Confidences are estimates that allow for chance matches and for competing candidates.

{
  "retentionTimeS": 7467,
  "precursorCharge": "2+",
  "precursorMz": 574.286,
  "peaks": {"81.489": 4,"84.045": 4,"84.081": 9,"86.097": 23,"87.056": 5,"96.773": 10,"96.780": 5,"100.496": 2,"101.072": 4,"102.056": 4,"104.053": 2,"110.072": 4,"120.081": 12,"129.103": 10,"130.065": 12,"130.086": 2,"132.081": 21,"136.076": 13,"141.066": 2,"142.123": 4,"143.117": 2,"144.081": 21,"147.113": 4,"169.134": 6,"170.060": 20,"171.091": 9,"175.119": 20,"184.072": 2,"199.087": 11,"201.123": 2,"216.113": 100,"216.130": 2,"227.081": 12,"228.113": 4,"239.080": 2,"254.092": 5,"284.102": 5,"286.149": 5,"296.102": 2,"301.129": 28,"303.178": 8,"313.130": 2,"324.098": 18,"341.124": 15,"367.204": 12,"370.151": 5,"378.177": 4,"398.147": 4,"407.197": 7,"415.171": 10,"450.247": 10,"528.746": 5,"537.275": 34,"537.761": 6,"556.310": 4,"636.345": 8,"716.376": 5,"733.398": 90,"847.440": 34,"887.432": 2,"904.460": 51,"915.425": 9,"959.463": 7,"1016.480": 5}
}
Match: [Carbamidomethyl]-WGNPVSFQR
Assignment confidence: 0.65
Alternative assignments: anything else (0.35)
Measured neutral mass: 1146.557 Da
Peaks accounted for: 175.12 -> y1; 303.18 -> y2; 450.25 -> y3; 537.28 -> y4; 636.35 -> y5; 733.40 -> y6; 367.20 -> y6(2+); 847.44 -> y7; 904.46 -> y8; 301.13 -> b2; 415.17 -> b3; 286.15 -> y2-17; 716.38 -> y6-17; 887.43 -> y8-17; 398.15 -> b3-17; 216.11 -> a1; 84.05 -> Q-17 immonium; 87.06 -> N immonium; 101.07 -> Q immonium; 120.08 -> F immonium

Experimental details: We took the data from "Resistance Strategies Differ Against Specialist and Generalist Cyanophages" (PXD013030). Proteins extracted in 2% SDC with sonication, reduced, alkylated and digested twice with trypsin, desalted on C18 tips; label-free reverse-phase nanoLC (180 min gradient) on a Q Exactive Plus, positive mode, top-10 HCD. Sample details: organism: Synechococcus; treatment: cyanophage infection. The digest was prepared with trypsin. Fragmentation mode: HCD.